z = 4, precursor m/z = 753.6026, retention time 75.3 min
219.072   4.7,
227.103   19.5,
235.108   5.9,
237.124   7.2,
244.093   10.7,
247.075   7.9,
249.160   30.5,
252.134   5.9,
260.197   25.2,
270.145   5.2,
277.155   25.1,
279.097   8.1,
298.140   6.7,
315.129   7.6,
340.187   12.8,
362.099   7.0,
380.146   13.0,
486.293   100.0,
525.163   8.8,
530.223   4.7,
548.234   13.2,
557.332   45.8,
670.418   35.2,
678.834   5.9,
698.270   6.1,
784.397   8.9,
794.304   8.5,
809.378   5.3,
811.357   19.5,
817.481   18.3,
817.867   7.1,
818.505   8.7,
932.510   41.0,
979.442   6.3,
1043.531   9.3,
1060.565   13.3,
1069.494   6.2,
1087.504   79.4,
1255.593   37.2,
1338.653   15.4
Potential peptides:
* LYIEQHSTDPATYDMDAQDFLAPEIK (prob. 99%)
Modifications: none; Calculated mass: 3010.3906 Da; Measured neutral mass: 3010.381 Da
Identified fragments:
219.072   4.7 ?,
227.103   19.5 int(PE),
235.108   5.9 ?,
237.124   7.2 ?,
244.093   10.7 int(QD),
247.075   7.9 int(DM),
249.160   30.5 a2,
252.134   5.9 int(PAT-H2O),
260.197   25.2 y2,
270.145   5.2 int(PAT),
277.155   25.1 b2,
279.097   8.1 int(YD),
298.140   6.7 int(APE),
315.129   7.6 int(DAQ),
340.187   12.8 int(PEI),
362.099   7.0 int(DMD),
380.146   13.0 int(TYD),
486.293   100.0 y4,
525.163   8.8 int(YDMD),
530.223   4.7 ?,
548.234   13.2 int(PATYD),
557.332   45.8 y5,
670.418   35.2 y6,
678.834   5.9 b12^2,
698.270   6.1 ?,
784.397   8.9 b6,
794.304   8.5 ?,
809.378   5.3 ?,
811.357   19.5 ?,
817.481   18.3 y7,
817.867   7.1 b14^2,
818.505   8.7 ?,
932.510   41.0 y8,
979.442   6.3 ?,
1043.531   9.3 y9-NH3,
1060.565   13.3 y9,
1069.494   6.2 b9-H2O,
1087.504   79.4 b9,
1255.593   37.2 b11,
1338.653   15.4 b12-H2O

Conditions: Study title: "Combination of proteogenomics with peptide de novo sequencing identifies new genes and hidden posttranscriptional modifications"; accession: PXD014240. Taxon: Sordaria macrospora. Sample conditions: strain: R19027 (wild type); genotype: wild type; genome: PRJNA391581; material: mycelium; time: 7 days; medium: BMM liquid medium; method: trypsin digestion, pH 8. Cleavage enzyme: trypsin.